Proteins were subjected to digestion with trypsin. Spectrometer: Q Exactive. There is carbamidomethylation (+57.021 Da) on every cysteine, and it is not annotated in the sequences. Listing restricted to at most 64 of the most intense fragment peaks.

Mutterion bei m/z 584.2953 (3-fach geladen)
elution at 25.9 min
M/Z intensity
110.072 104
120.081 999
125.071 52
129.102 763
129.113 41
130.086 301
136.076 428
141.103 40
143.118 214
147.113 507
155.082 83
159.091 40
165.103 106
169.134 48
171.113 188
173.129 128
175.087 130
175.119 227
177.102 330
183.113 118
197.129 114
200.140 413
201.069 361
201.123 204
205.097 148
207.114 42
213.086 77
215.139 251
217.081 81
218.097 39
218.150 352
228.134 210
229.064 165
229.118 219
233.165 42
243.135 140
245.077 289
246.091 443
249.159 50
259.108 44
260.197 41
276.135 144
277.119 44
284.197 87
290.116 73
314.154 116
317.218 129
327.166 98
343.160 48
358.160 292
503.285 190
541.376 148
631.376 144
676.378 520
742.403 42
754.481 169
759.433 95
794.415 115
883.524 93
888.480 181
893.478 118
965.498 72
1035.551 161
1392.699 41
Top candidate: MNLDELFEQKGEVAK (prob. 0.99)
PTMs: none
Formula: C76H123N19O26S
Calculated monoisotopic mass: 1749.8607 Da
Mass error: +1.9 ppm
Bond coverage: 10 of 14
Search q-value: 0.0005
Precursor neutral mass: 1749.864 Da
Order taken from the database: M1-N2, D4-L6, G11-E12
Peak assignments:
mz,ion
147.113,y1
218.150,y2
317.218,y3
503.285,y5
631.376,y6
759.433,y7
888.480,y8
1035.551,y9
1392.699,y12
246.091,b2
129.102,y1-H2O
130.086,y1-NH3
200.140,y2-H2O
201.123,y2-NH3
742.403,y7-NH3
229.064,b2-NH3
218.097,a2
343.160,internal NLD
358.160,internal LDE
120.081,F immonium